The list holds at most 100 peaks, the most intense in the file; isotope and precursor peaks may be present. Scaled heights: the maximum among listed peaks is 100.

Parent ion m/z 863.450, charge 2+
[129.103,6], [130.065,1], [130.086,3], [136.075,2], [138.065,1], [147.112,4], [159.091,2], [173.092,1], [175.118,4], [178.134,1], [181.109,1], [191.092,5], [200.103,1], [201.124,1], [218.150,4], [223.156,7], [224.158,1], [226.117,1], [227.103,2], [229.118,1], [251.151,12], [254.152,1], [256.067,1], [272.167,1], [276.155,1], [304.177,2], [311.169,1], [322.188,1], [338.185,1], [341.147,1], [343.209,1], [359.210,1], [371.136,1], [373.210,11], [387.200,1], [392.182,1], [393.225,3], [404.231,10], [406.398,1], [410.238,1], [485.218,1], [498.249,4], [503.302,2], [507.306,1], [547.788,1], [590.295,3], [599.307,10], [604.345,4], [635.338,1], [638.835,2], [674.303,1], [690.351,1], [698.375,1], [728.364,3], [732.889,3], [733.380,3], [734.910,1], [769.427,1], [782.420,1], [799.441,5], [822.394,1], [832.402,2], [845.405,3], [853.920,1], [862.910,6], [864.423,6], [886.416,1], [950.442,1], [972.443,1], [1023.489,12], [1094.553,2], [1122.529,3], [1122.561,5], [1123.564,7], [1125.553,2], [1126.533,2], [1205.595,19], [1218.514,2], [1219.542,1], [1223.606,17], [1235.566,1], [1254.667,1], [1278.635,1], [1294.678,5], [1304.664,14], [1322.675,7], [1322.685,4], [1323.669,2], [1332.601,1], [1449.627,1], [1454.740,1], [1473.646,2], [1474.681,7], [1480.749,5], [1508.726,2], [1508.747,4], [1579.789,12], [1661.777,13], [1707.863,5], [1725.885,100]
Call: VELDRDTGHVTVWAK [0.99]
PTMs: none
Calculated monoisotopic mass: 1724.8846 Da
Bonds covered: 10 of 14
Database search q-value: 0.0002
Protein: Transcription termination/antitermination protein NusA (nusA, A0ABY3Z2B0)
Position in protein: 46-60
Residues whose order the peaks leave open: V1-E2, L3-D4, R5-D6, T7-G8
Assignments: y1-18 at 129.103; y1-17 at 130.086; y1 at 147.112; imm. W at 159.091; a2 at 201.124; y2 at 218.150; b2 at 229.118; int(HVT) at 338.185; y3-17 at 387.200; y3 at 404.231; y4 at 503.302; y5 at 604.345; y11^2+ at 635.338; b6 at 728.364; b8 at 886.416; b9 at 1023.489; b10 at 1122.561; b10 13C at 1123.564; b11-18 at 1205.595; b11 at 1223.606; a12 at 1294.678; b12-18 at 1304.664; b12 at 1322.675; b12 13C at 1323.669; y13-17 at 1480.749; b13 at 1508.747; b14 at 1579.789; parent at 1725.885

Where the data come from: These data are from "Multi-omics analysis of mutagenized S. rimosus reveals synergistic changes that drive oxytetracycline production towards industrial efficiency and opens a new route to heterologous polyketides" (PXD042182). The sample was obtained from Streptomyces rimosus subsp. rimosus. Sample details: material: cells. Proteolysis: trypsin. Data were collected on Q Exactive HF. Charge deconvolution was applied to those fragments whose charge was readable.